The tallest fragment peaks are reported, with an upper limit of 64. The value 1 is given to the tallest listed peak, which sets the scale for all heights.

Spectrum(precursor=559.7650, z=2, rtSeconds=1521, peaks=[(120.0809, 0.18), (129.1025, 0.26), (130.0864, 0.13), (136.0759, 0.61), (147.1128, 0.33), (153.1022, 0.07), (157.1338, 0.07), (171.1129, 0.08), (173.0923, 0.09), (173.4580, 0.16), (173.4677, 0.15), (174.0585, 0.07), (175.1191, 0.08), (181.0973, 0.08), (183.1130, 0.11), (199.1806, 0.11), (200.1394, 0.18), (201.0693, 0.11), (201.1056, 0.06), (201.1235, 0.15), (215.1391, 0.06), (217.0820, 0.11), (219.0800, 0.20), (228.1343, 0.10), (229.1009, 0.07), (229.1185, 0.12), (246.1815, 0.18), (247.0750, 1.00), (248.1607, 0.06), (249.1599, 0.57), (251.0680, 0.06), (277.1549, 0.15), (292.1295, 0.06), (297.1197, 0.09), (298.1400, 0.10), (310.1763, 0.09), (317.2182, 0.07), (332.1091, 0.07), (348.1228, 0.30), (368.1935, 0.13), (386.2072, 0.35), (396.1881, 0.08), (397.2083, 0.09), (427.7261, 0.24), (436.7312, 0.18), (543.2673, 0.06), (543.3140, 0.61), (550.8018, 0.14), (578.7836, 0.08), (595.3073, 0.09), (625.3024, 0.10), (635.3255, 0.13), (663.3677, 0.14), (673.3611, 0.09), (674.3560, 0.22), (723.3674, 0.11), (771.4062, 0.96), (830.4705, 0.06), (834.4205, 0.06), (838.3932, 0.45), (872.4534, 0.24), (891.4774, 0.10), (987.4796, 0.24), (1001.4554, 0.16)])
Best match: MDTPMPEAVK
Confidence in the match: 0.99
Alternative assignments: none
Modifications: none; Formula: C47H79N11O16S2; Monoisotopic mass: 1117.5148 Da; Matched intensity: 53%; Bond coverage: 8 of 9; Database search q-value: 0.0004; Stretches of unproven order: P6-E7
Interpreted peaks: y1-H2O at 129.1025 | y1-NH3 at 130.0864 | y1 at 147.1128 | int(AV) at 171.1129 | int(PM-CO) at 201.1056 | int(DT) at 217.0820 | a2 at 219.0800 | int(PM) at 229.1009 | y2 at 246.1815 | b2 at 247.0750 | int(PEA) at 298.1400 | y3 at 317.2182 | b3 at 348.1228 | y7²⁺ at 386.2072 | int(PEAV) at 397.2083 | y8-H2O²⁺ at 427.7261 | y8²⁺ at 436.7312 | y5 at 543.3140 | int(PMPEAV) at 625.3024 | y6 at 674.3560 | y7 at 771.4062 | y8 at 872.4534 | y9 at 987.4796

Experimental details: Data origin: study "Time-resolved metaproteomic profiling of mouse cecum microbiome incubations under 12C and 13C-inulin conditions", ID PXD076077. Cecal microbial cells incubated anaerobically at 37 °C in 10-fold diluted Gifu medium with 4 g/l inulin or U-13C-inulin; proteins trypsin-digested; label-free DDA LC-MS/MS on Orbitrap Fusion. The digestion used trypsin. Peptides were fragmented with HCD and the spectra were recorded on Orbitrap Fusion.